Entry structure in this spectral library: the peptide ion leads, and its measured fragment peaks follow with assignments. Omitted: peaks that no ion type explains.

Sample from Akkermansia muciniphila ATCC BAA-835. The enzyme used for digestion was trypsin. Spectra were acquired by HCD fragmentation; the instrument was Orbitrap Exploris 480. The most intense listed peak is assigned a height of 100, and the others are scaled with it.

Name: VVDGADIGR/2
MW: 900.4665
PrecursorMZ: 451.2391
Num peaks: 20
158.093 1 y1-NH3
171.149 55 a2
175.119 7 y1
199.144 14 b2
215.101 1 int(VD)
232.141 3 y2
244.093 1 int(DGA)
314.171 2 b3
343.164 1 y7-H2O 2+
345.224 19 y3
359.119 4 int(DGAD)
442.230 2 b5
460.250 6 y4
531.289 8 y5
588.310 35 y6
685.328 4 y7-H2O
686.309 3 y7-NH3
703.336 100 y7
784.396 1 y8-H2O
802.405 15 y8
Certainty: confident